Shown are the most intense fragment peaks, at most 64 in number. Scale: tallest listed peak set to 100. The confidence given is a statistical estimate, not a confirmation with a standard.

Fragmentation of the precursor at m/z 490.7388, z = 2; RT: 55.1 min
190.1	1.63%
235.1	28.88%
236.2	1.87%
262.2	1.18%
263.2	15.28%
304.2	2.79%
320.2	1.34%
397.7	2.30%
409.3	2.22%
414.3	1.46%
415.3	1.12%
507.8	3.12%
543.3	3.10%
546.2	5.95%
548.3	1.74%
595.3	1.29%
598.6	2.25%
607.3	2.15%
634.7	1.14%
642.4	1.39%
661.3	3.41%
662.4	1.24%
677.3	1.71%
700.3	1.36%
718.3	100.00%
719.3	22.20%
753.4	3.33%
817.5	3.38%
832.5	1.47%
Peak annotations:
a2: 235.1
b2: 263.2
y2: 304.2
y7++: 409.3
y4: 546.2
b5: 548.3
y5: 661.3
y5 isotope: 662.4
b6: 677.3
y6: 718.3
y6 isotope: 719.3
y7: 817.5
Peptide call: YVGDLEER (near certain)
Modified residues: none
Elemental formula: C42H65N11O16
Calculated monoisotopic mass: 979.4611 Da
Mass error: +2.0 ppm
Cleavages seen: 6 of 7
Protein's organism: Bdellovibrio bacteriovorus
Residues whose order the peaks leave open: E7-R8

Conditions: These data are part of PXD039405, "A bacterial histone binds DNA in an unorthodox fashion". Recorded for this sample: organism: Bdellovibrio bacteriovorus; material: cells; extract: sucrose gradient top fraction (soluble cytosolic proteins); method: LTQ Orbitrap Velos, CID, 120 min stepped gradient. Enzyme: trypsin. Fragmentation was carried out by CID. Fragment masses are of low resolution, good to about 0.5 m/z.